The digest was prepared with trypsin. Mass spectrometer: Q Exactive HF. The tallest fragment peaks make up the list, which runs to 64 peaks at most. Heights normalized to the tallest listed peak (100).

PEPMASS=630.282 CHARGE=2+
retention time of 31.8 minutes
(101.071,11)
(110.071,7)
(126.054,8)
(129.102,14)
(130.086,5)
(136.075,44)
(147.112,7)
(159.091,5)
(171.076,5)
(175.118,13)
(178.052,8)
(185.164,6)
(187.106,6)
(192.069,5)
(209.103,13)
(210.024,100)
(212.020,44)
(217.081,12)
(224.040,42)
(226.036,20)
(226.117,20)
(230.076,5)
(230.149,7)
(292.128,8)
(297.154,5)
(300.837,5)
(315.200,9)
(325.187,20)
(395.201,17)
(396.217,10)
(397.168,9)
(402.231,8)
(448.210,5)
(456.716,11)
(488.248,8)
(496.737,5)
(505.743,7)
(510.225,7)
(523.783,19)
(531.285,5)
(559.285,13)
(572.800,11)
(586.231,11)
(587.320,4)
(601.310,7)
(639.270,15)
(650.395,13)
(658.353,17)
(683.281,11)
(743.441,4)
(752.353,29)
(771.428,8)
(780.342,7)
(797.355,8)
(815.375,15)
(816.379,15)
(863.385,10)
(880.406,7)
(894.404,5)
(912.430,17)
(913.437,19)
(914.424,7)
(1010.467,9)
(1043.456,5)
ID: TDYQLEDYGR - near certain, 99%
Molecular formula: C54H78N14O21
Share of listed intensity explained: 20%
Cleavages seen: 7 of 9
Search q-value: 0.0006
Residues the ladder does not order: T1-D2, Y8-G9
What each peak is: imm Y (136.08); y6 (752.35); y3 (395.20); y5 (639.27); y1 (175.12); b2 (217.08); imm Q (101.07); y7-NH3 (863.39); y7 (880.41); y4 (510.23)